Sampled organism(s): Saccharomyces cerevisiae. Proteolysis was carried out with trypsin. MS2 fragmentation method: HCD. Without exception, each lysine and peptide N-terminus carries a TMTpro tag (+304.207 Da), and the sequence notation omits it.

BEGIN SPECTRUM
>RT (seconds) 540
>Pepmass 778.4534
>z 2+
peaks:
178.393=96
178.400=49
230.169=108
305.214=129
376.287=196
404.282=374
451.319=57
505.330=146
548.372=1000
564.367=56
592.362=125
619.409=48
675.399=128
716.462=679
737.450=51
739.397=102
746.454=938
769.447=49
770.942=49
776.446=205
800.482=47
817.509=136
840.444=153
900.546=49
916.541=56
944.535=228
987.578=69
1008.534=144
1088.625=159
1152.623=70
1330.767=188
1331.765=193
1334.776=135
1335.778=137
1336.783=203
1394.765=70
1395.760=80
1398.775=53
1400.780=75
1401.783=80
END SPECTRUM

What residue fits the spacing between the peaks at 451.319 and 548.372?
That is a gap of 97.053, so it matches proline (P) (residue mass 97.053).

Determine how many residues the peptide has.
The peptide is 9 residues long.

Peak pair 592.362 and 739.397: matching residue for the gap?
Subtraction gives 147.035, which matches the residue mass of methionine (M) with oxidation (147.035).

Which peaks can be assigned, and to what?
y1 451.32
y2 548.37
y3 619.41
y4 716.46
y5 817.51
y8 1152.62
b1 404.28
b2 505.33
b3 592.36
b4 739.40
b5 840.44
b7 1008.53
y5-NH3 800.48
y6-CH4SO 900.55
y7-CH4SO 987.58
y8-CH4SO 1088.63
b4-CH4SO 675.40
b5-CH4SO 776.45
b7-CH4SO 944.54
a1 376.29
a3 564.37
precursor-CH4SO^2+ 746.45
precursor-H2O^2+ 769.45
tag ion 305.21

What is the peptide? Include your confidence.
VTSM[Oxidation]TPAPK (very high, 99%)

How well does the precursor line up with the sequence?
Error -0.9 ppm vs. calculated m/z 778.4541.